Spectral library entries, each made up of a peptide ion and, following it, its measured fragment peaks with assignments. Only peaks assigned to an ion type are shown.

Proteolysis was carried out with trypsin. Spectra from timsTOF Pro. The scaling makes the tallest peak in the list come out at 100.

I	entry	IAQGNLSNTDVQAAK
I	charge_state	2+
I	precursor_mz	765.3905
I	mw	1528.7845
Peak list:
> '1217.5947' '13.9' [y12]
> '1160.5889' '13.5' [y11]
> '1113.5538' '9.0' [b11]
> '1046.5414' '32.8' [y10]
> '933.4514' '100.0' [y9]
> '915.4420' '8.2' [y9-18]
> '846.4254' '59.7' [y8]
> '756.8687' '25.3' [p-17(2+)]
> '756.3941' '8.4' [p-18(2+)]
> '732.3795' '20.8' [y7]
> '673.8344' '19.7' [y13(2+) isotope]
> '673.3304' '14.1' [y13(2+)]
> '664.3187' '26.6' [y13-18(2+)]
> '631.3351' '8.4' [y6]
> '597.3298' '16.9' [b6]
> '579.3258' '8.5' [b6-18]
> '516.3071' '11.2' [y5]
> '484.2501' '17.8' [b5]
> '417.2375' '10.0' [y4]
> '413.2101' '11.2' [internal QGNL]
> '399.2285' '9.2' [y4-18]
Confidence in the match: confident, 99%

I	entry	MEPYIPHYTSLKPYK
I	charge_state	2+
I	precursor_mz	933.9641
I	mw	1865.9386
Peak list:
> '1460.7159' '5.5' [b12]
> '1234.6578' '41.4' [y10 isotope]
> '1233.6542' '33.2' [y10]
> '1136.6090' '4.1' [y9]
> '1031.4576' '6.5' [b8]
> '999.5558' '4.6' [y8]
> '925.4696' '4.3' [p-17(2+)]
> '868.4066' '8.1' [b7]
> '836.4802' '8.6' [y7]
> '803.9293' '100.0' [y13(2+)]
> '771.3750' '8.4' [internal PYIPHY]
> '634.2826' '32.1' [b5]
> '617.3293' '7.8' [y10(2+)]
> '608.3220' '4.2' [y10-18(2+)]
> '568.8193' '8.2' [y9(2+)]
> '535.3159' '4.5' [y4]
> '521.2001' '23.1' [b4]
> '493.2072' '4.8' [a4]
> '409.7479' '5.1' [y7-18(2+)]
> '407.2253' '16.7' [y3]
> '358.1384' '6.0' [b3]
> '340.1282' '12.8' [b3-18]
Confidence in the match: confident, 99%

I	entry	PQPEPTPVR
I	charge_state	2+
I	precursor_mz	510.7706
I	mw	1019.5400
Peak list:
> '906.4641' '4.8' [y8-17]
> '846.4211' '1.5' [b8]
> '795.4257' '100.0' [y7]
> '778.4140' '4.5' [y7-17]
> '698.3686' '3.1' [y6]
> '681.3555' '3.4' [y6-17]
> '680.3624' '4.8' [y6-18]
> '569.3316' '45.9' [y5]
> '552.3022' '7.6' [y5-17]
> '551.3313' '2.0' [y5-18]
> '462.2473' '1.6' [y8(2+)]
> '455.2502' '1.6' [y4-17]
> '453.2409' '3.9' [y8-18(2+)]
> '398.2092' '1.7' [y7(2+)]
> '371.2355' '3.4' [y3]
> '354.2067' '3.1' [y3-17]
> '226.1129' '2.0' [b2]
Confidence in the match: confident, 99%